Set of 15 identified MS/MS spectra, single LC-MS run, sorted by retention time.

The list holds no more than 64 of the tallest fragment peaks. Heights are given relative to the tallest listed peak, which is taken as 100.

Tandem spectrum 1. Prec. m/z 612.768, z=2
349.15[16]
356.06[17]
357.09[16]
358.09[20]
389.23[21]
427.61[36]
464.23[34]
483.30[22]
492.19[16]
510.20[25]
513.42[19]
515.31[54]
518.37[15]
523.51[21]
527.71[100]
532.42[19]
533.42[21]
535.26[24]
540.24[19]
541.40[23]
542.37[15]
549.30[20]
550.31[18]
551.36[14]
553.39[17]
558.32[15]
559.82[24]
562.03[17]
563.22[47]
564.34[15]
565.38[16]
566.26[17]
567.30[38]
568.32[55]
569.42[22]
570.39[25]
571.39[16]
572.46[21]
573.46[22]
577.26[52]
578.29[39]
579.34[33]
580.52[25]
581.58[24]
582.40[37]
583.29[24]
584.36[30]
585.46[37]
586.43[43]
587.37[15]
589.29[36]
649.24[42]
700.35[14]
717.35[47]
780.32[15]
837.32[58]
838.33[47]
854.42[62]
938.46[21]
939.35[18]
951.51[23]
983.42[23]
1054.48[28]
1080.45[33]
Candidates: {"AAGSTGMNADSSR": 0.99}
Theoretical neutral mass: 1223.5201 Da; Explained intensity: 16%; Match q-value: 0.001; Protein match: Kinesin-like protein (TCDM_04106, V5BHI2); Location: 372-384; Order not fixed by the main ion series: A2-G3, S11-R13
Marked peaks: y8 (837.32) | y12^2 (577.26) | y6 (649.24) | y4 (464.23) | y5 (535.26) | y9 (938.46) | y10^2 (513.42) | y3 (349.15) | y7 (780.32)

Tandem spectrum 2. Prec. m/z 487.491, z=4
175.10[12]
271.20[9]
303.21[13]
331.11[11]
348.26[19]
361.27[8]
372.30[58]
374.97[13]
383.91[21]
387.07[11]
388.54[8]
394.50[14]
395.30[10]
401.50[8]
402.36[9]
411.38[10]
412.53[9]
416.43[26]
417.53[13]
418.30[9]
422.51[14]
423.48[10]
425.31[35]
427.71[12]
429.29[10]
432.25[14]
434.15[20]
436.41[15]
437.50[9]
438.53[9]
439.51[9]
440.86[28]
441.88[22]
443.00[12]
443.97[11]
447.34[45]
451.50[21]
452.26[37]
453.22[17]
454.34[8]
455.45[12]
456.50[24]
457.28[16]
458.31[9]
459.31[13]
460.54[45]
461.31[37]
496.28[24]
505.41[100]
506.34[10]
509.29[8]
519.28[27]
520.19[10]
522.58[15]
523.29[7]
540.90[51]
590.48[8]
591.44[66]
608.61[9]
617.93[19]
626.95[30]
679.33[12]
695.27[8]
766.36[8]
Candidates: {"SVHANADATAPHNAASTGVR": 0.99}
Theoretical neutral mass: 1945.9354 Da; Explained intensity: 33%; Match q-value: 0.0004; Protein match: Uncharacterized protein (TCDM_08375, V5ASD7); Location: 218-237; Order not fixed by the main ion series: S1-N5, A6-D7, P11-A14, G18-V19
Marked peaks: y10^2 (505.41) | y12^2 (591.44) | y11^2 (540.90) | y13^2 (626.95) | y5 (519.28) | b8^2 (383.91) | b7^2 (348.26) | y4 (432.25) | y1 (175.10) | b14^2 (679.33) | y3 (331.11) | y5 13C (520.19) | b7 (695.27) | b5 (509.29) | y6 (590.48) | b8 (766.36)

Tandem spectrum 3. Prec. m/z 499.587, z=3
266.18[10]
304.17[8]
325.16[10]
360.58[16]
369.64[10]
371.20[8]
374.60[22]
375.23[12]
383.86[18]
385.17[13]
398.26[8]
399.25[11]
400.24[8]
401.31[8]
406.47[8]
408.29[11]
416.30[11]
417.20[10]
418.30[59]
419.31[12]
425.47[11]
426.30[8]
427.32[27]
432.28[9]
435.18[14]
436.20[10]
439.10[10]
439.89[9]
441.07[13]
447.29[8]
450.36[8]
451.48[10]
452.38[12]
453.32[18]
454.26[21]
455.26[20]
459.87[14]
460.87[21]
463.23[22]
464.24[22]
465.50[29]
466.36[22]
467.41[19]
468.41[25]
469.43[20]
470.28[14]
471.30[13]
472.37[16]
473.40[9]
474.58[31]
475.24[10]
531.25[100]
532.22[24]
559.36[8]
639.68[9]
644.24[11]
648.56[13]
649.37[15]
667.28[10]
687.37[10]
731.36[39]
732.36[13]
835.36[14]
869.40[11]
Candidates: {"HHYAGTVSIPGTEK": 0.90}
Theoretical neutral mass: 1495.7419 Da; Explained intensity: 26%; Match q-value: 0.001; Protein match: Uncharacterized protein (TCDM_14416, V5B5U3); Location: 129-142; Order not fixed by the main ion series: H1-T6, P10-K14
Marked peaks: y5 (531.25) | b8-H2O^2 (418.30) | y7 (731.36) | b8^2 (427.32) | b7^2 (383.86) | y7 13C (732.36) | y6 (644.24) | b6 (667.28)

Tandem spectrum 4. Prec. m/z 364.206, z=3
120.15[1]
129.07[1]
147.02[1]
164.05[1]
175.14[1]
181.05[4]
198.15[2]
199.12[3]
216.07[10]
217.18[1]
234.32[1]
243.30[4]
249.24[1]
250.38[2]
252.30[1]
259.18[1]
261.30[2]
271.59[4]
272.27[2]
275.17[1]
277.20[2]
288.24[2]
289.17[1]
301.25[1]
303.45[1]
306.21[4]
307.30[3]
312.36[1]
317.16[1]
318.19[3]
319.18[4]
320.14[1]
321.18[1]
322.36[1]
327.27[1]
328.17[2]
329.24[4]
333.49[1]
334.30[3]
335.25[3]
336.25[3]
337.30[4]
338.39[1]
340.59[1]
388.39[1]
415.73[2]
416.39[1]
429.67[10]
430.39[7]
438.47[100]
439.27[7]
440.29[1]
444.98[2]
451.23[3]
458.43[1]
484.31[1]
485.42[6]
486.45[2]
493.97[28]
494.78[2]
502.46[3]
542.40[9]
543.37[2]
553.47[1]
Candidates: {"SQWFGPLKK": 0.99}
Theoretical neutral mass: 1089.5971 Da; Explained intensity: 62%; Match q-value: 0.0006; Protein match: Ribosomal protein L13 (TCDM_02783, V5B599); Location: 421-429; Order not fixed by the main ion series: W3-F4, P6-K9
Marked peaks: y7^2 (438.47) | y8-NH3^2 (493.97) | b2 (216.07) | y7-NH3^2 or y7-H2O^2 (429.67) | y5 (542.40) | y4 (485.42) | y4^2 (243.30) | y8^2 (502.46) | b2-NH3 (199.12) | y5 13C (543.37) | y4 13C (486.45)

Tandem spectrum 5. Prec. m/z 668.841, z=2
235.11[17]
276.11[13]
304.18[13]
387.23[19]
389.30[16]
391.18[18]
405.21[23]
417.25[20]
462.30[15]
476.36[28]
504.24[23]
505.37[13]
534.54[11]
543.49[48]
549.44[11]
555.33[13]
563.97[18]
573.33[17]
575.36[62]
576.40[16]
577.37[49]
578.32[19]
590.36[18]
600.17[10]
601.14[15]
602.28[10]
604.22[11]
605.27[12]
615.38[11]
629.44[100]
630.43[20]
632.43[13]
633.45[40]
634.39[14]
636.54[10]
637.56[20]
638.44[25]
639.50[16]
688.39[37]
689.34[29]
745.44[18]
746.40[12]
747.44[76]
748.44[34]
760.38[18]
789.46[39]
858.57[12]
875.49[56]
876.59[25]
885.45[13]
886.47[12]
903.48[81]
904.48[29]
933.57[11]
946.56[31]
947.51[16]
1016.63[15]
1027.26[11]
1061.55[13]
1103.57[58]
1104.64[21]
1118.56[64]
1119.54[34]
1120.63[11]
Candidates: {"AFGDAQVATSLEK": 0.99}
Theoretical neutral mass: 1335.6670 Da; Explained intensity: 37%; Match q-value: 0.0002; Protein match: peptide-methionine (S)-S-oxide reductase (TCDM_14270, V5BTN0); Location: 136-148; Order not fixed by the main ion series: G3-D4, V7-A8, L11-K13
Marked peaks: y7 (747.44) | y11 (1118.56) | y8 (875.49) | y5 (577.37) | y12^2 (633.45) | y7 13C (748.44) | y11 13C (1119.54) | y9 (946.56) | y4 (476.36) | y8 13C (876.59) | y5 13C (578.32) | b6 (590.36) | b4 (391.18) | b8 (760.38) | b6-NH3 (573.33) | y9 13C (947.51) | y3 (389.30) | b5 (462.30) | b3 or y2 (276.11) | y10 or b11 (1061.55)

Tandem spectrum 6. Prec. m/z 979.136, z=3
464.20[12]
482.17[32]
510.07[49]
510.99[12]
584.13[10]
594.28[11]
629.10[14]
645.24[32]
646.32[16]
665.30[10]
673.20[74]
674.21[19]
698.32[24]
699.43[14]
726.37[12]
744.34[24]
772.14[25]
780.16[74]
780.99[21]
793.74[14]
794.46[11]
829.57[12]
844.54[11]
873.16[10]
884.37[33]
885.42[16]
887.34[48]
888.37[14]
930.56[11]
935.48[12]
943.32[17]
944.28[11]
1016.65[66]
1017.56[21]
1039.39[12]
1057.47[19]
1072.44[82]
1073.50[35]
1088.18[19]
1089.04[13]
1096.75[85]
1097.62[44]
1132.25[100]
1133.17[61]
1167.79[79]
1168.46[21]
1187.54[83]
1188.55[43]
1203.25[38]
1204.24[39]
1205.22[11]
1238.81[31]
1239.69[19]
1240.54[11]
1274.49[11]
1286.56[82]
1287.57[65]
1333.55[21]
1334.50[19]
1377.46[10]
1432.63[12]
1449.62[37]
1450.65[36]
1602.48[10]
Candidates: {"GVTMAAAAAC(cam)GDDSVPGYEAGATLKPVAER": 0.90}
Theoretical neutral mass: 2934.3852 Da; Explained intensity: 36%; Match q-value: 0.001; Order not fixed by the main ion series: G1-M4, G11-D12, P16-R30
Marked peaks: y22^2 (1132.25) | y21^2 (1096.75) | y23^2 (1167.79) | b8 (673.20) | y15^2 (780.16) | y20^2 (1016.65) | y24^2 (1203.25) | y25^2 (1238.81) | b9 (744.34) | b8 13C (674.21) | b11-H2O (943.32) | b9-H2O (726.37) | y16^2 (829.57) | y18^2 (930.56) | y26^2 (1274.49) | b11-H2O 13C (944.28) | y7-H2O (794.46) | b15 (1377.46) | y17^2 (873.16)

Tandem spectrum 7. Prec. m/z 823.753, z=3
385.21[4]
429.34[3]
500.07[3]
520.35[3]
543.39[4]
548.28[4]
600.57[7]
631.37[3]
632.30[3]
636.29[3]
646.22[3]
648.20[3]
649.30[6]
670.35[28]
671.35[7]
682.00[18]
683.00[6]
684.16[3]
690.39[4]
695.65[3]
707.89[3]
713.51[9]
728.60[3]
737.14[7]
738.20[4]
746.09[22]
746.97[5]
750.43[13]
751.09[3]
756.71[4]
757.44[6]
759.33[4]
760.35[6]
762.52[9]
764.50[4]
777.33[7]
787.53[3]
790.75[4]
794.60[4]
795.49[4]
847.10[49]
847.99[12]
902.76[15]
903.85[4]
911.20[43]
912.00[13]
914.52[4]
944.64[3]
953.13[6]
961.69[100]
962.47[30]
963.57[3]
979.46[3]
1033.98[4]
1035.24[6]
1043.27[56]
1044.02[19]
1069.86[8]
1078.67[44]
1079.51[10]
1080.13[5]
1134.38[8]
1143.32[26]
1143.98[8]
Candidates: {"ALEAYTQAMQYNSSLKPTSPIR": 0.99}
Theoretical neutral mass: 2468.2370 Da; Explained intensity: 62%; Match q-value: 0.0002; Protein match: 14-3-3 protein (TCDM_00612, V5C116); Location: 151-172; Order not fixed by the main ion series: A1-L2, A4-Y5, A8-M9, Y11-K16, P17-R22
Marked peaks: y17^2 (961.69) | y18^2 or b19^2 (1043.27) | y15^2 (847.10) | y19^2 (1078.67) | y16^2 (911.20) | y6 (670.35) | y20^2 (1143.32) | y13^2 (746.09) | y12^2 (682.00) | y20^3 (762.52) | y19-H2O^3 (713.51) | y19-H2O^2 or y19-NH3^2 (1069.86) | y6 13C (671.35) | b7 (777.33) | b7-NH3 (760.35) | b6 (649.30) | b7-H2O (759.33) | b5 (548.28) | b9 (979.46)

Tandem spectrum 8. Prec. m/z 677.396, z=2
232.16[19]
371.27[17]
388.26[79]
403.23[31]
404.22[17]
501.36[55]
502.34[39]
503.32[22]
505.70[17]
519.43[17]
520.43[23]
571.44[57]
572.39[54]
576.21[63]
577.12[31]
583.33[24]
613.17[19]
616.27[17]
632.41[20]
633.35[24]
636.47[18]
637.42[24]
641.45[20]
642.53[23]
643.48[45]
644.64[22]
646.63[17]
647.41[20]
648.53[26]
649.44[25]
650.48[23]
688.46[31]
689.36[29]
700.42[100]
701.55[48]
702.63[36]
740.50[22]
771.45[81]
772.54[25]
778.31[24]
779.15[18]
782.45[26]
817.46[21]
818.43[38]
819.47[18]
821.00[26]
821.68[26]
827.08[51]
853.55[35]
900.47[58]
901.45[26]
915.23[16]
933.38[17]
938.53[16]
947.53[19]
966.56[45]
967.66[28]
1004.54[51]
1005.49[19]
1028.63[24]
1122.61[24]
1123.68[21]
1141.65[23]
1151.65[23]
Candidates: {"VILQEAGAAIGVGR": 0.99}
Theoretical neutral mass: 1352.7776 Da; Explained intensity: 48%; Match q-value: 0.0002; Protein match: Glucosidase II subunit alpha (TCDM_09452, V5D5S5); Location: 779-792; Order not fixed by the main ion series: V1-I2, G11-V12, G13-R14
Marked peaks: y8 (700.42) | y9 (771.45) | y4 (388.26) | y10 (900.47) | y12^2 (571.44) | y5 (501.36) | y6 (572.39) | y8 13C (701.55) | b10 (966.56) | y7 (643.48) | b9 (853.55) | b10 13C (967.66) | b8 (782.45) | y10 13C (901.45) | y9 13C (772.54) | b12 (1122.61) | y11 (1028.63) | b5 (583.33) | b6-NH3 (637.42) | y12 (1141.65) | y7 13C (644.64) | y2 (232.16) | b6-H2O (636.47) | y4-NH3 (371.27)

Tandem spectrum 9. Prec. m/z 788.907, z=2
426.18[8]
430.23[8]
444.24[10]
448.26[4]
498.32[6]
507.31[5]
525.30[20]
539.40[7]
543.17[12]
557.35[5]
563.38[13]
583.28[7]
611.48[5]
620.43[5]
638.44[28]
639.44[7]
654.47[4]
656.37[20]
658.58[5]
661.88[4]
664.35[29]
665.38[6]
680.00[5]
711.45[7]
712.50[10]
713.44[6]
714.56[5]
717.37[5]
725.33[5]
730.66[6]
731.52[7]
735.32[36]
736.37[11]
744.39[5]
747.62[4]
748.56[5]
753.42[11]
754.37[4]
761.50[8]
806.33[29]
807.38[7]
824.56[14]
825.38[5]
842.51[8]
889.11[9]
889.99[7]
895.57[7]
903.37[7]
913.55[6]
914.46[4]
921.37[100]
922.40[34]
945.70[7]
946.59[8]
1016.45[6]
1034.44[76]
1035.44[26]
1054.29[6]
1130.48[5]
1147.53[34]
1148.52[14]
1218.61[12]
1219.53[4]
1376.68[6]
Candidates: {"VTGTALLDAATDEATK": 0.99}
Theoretical neutral mass: 1575.7992 Da; Explained intensity: 76%; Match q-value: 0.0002; Protein match: Eukaryotic translation initiation factor 5 (TCDM_04053, V5DIM8); Location: 277-292; Order not fixed by the main ion series: V1-T2, G3-T4, E13-K16
Marked peaks: y9 (921.37) | y10 (1034.44) | y7 (735.32) | y9 13C (922.40) | y11 (1147.53) | y6 (664.35) | y8 (806.33) | b7-H2O (638.44) | y10 13C (1035.44) | b7 (656.37) | b6-H2O (525.30) | b9-H2O (824.56) | y11 13C (1148.52) | y5 (563.38) | y12 (1218.61) | b6 (543.17) | b8-H2O (753.42) | y7 13C (736.37) | b9 (842.51) | y9-H2O (903.37) | b7-H2O 13C (639.44) | b10-H2O (895.57) | y8 13C (807.38) | b10 (913.55) | y14 (1376.68) | y6 13C (665.38) | y10-H2O (1016.45) | y7-H2O (717.37) | b9-H2O 13C (825.38) | y11-NH3 (1130.48) | b8-H2O 13C (754.37) | y12 13C (1219.53) | b10 13C (914.46) | y4 (448.26)

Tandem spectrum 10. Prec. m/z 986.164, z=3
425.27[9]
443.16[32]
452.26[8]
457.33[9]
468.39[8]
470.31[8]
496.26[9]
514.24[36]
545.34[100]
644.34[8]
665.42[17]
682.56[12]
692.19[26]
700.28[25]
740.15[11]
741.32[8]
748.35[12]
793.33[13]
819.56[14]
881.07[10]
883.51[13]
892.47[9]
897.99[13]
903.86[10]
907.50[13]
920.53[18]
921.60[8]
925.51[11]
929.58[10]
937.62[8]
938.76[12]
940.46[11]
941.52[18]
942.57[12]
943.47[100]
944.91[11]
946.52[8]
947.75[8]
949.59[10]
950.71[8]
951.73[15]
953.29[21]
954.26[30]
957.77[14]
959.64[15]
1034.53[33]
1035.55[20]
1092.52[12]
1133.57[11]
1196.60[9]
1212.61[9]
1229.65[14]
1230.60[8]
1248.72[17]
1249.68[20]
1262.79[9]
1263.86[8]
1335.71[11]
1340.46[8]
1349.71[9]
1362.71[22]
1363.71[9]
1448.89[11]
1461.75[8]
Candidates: {"SLRPDTNGQINWLVDNVNGTDLTTANK": 0.90}
Theoretical neutral mass: 2955.4686 Da; Explained intensity: 21%; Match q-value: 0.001; Protein match: DUF7759 domain-containing protein (TCDM_02518, V5BVR1); Location: 172-198; Order not fixed by the main ion series: S1-N11, D15-N16, G19-T23, T24-K27
Marked peaks: y10 (1034.53) | b12^2 (692.19) | y13 (1362.71) | y10 13C (1035.55) | y9 (920.53) | y12-H2O (1229.65) | b13^2 (748.35) | y11 (1133.57) | y16^2 (881.07) | b23^2 (1262.79) | y13 13C (1363.71) | b11 (1196.60) | y12-H2O 13C (1230.60) | y9 13C (921.60) | y14 (1461.75)

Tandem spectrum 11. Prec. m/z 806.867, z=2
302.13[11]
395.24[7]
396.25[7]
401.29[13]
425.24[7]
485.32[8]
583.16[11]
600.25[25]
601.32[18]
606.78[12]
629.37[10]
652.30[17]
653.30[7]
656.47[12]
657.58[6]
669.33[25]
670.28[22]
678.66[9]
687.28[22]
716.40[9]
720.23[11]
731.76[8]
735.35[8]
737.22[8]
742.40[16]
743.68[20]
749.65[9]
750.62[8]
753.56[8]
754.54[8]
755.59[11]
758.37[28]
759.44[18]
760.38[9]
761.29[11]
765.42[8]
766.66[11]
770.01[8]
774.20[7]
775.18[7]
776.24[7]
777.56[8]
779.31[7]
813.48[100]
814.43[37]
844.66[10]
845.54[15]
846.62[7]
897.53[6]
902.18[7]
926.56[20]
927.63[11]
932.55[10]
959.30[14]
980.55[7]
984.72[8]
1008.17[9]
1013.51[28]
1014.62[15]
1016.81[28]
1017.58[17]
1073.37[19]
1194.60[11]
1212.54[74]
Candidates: {"(ac)-MQVPSTSDC(cam)VATFK": 0.90}
Theoretical neutral mass: 1611.7273 Da; Explained intensity: 17%; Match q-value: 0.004; Protein match: GTP-binding nuclear protein (C3747_137g57, A0A2V2WJU9); Location: 1-14; Order not fixed by the main ion series: M1-Q2, P4-A11, T12-K14
Marked peaks: y11 (1212.54) | b6-NH3 (669.33) | b3 (401.29) | y11^2 (606.78) | y12^2 (656.47) | b2 (302.13) | y11-H2O (1194.60) | y3 (395.24)

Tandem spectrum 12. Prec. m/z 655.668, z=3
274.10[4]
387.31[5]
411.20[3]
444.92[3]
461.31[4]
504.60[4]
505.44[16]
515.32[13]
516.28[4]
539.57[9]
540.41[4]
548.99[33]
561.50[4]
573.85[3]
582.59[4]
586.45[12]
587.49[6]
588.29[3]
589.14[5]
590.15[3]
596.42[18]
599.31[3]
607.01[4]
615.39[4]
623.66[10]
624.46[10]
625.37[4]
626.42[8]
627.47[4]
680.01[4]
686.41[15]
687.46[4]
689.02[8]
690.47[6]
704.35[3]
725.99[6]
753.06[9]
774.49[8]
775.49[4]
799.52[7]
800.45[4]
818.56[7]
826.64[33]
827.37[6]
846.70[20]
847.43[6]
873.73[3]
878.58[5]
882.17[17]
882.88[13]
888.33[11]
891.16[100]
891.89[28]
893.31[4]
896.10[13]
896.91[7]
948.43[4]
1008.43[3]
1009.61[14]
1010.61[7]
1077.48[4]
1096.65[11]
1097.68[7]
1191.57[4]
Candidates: {"AIEFKDPFENMGAQLVR": 0.99}
Theoretical neutral mass: 1963.9826 Da; Explained intensity: 57%; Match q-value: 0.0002; Order not fixed by the main ion series: A1-I2, P7-F8, M11-G12
Marked peaks: y15^2 (891.16) | y14^2 (826.64) | b15^2 (846.70) | b10^2 (596.42) | y15-H2O^2 (882.17) | b6-H2O (686.41) | y4 (515.32) | b16^2 (896.10) | y5 (586.45) | y8 (888.33) | b9^2 (539.57) | y13^2 (753.06) | y12^2 (689.02) | y7 (774.49) | b12^2 (690.47) | y5 13C (587.49) | b13^2 (725.99) | y3 (387.31) | b8 (948.43) | y7 13C (775.49) | b10 (1191.57) | y2 (274.10) | b9 (1077.48) | y4 13C (516.28) | b6-H2O 13C (687.46) | b4 (461.31) | b6 (704.35) | y8^2 (444.92)

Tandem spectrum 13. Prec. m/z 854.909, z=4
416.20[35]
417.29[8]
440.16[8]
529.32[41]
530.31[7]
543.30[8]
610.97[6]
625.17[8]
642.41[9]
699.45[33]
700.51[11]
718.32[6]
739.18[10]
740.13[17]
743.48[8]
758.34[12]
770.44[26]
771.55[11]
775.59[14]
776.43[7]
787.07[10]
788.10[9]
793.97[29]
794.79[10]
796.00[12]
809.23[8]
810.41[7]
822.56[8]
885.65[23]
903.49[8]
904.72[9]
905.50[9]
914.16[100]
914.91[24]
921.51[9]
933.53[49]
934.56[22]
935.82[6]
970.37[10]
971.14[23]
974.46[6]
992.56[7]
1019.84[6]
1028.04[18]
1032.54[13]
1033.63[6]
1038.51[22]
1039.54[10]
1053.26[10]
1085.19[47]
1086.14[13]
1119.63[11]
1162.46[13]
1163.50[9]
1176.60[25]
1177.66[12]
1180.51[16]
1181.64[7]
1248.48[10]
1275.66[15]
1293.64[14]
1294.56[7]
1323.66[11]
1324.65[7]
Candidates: {"FLSQHPGGVDPINDLGGYDITNSFESIGHSSR": 0.90}
Theoretical neutral mass: 3415.6069 Da; Explained intensity: 33%; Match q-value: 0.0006; Protein match: Cytochrome b5 (TCDM_13763, V5BRX2); Location: 37-68; Order not fixed by the main ion series: F1-D10, P11-I12, G17-Y18, D19-T21, N22-E25, S26-I27, G28-R32
Marked peaks: y17^2 (914.16) | y20^2 (1085.19) | y22^3 (793.97) | y16^2 (885.65) | b10 (1038.51) | y19^2 (1028.04) | y14^2 (775.59) | b15^2 (796.00) | b10 13C (1039.54) | b12 (1248.48) | y18^2 (970.37) | y5 (543.30) | b12^2 (625.17) | y7 (743.48) | y11^2 (610.97)

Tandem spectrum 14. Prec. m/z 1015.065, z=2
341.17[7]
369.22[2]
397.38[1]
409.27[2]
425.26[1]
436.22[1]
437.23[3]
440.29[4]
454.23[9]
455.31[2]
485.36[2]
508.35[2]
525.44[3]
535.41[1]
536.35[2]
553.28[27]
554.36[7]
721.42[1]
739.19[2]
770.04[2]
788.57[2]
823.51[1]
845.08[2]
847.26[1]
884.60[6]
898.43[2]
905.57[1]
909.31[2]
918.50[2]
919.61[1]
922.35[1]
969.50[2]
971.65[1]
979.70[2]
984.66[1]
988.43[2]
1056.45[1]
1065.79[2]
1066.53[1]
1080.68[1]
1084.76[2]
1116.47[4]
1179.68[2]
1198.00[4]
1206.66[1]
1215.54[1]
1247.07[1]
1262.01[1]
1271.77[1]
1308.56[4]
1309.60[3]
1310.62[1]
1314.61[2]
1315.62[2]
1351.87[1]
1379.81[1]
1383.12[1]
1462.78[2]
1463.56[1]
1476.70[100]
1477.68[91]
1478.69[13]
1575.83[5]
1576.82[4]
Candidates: {"IVQLVPAPLTVEFTDGTTK": 0.90}
Theoretical neutral mass: 2028.1143 Da; Explained intensity: 74%; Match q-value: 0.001; Order not fixed by the main ion series: I1-Q3, P6-A7, P8-V11, E12-K19
Marked peaks: y14 (1476.70) | y14 13C (1477.68) | b5 (553.28) | b4 (454.23) | b3 (341.17) | b5 13C (554.36) | y15 (1575.83) | y15 13C (1576.82) | y12 (1308.56) | y12 13C (1309.60) | b4-NH3 (437.23) | a5 (525.44) | b5-NH3 (536.35) | b4 13C (455.31) | y8 (898.43) | y16^2 (845.08)

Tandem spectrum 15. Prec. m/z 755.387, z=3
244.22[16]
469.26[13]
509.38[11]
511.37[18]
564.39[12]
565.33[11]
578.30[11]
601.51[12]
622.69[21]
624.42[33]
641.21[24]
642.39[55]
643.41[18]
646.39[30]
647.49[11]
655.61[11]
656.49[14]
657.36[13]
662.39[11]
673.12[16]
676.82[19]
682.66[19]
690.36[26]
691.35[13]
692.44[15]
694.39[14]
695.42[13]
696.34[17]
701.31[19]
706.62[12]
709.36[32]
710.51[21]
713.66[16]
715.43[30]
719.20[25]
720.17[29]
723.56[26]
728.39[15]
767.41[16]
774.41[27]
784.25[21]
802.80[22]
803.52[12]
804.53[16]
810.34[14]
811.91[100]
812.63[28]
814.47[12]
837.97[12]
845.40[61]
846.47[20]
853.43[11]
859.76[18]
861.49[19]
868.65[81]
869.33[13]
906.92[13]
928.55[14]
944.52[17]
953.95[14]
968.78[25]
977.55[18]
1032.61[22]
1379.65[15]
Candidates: {"SIQSLIPFFADTVAQGETDPK": 0.90}
Theoretical neutral mass: 2263.1372 Da; Explained intensity: 41%; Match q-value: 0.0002; Order not fixed by the main ion series: S1-I2, S4-L5, P7-T12, G16-D19, P20-K21
Marked peaks: y15^2 (811.91) | y16^2 (868.65) | y8 (845.40) | b6 (642.39) | b6-H2O (624.42) | y6 (646.39) | y7 (774.41) | y18^2 (968.78) | y19^2 (1032.61) | y8 13C (846.47) | b5-H2O (511.37) | b6 13C (643.41) | y9 (944.52) | y2 (244.22) | b15^2 (810.34) | b11-H2O^2 (601.51) | y6 13C (647.49)

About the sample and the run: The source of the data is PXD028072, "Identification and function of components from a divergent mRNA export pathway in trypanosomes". The biological material was derived from Trypanosoma cruzi Dm28c. The sample: strain: Dm28c; genotype: wild type. Enzyme: trypsin. Instrument: LTQ Orbitrap XL ETD. Fragment masses are of low resolution, good to about 0.5 m/z.